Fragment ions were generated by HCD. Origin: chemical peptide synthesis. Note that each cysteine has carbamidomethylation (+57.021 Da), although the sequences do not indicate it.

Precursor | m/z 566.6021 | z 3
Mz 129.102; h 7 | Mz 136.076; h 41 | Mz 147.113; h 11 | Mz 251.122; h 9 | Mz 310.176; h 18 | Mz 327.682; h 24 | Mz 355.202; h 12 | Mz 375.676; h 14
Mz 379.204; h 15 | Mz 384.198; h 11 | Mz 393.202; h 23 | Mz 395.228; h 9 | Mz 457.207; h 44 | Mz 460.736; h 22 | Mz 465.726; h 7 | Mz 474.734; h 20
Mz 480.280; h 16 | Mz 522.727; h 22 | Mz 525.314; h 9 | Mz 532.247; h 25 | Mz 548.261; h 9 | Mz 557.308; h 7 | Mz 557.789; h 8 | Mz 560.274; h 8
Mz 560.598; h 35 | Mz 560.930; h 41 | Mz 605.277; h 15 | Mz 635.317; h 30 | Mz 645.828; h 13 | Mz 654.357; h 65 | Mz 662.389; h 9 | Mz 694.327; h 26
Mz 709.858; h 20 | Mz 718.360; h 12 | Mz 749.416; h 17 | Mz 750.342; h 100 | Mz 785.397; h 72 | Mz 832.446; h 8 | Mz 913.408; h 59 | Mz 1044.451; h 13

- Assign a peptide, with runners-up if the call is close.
  TPRGLEMYDCNTLK
Match confidence: 99%

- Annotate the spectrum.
  y1-H2O = 129.102, imm Y = 136.076, y1 = 147.113, b6 2+ = 327.682, y6 2+ = 375.676, b7-H2O 2+ = 384.198, b7 2+ = 393.202, y7 2+ = 457.207, b8-H2O 2+ = 465.726, b8 2+ = 474.734, y8 2+ = 522.727, b5 = 525.314, b9 2+ = 532.247, precursor-H2O 3+ = 560.598, precursor-NH3 3+ = 560.930, y5 = 635.317, b6 = 654.357, y6 = 750.342, b7 = 785.397, y7 = 913.408, y8 = 1044.451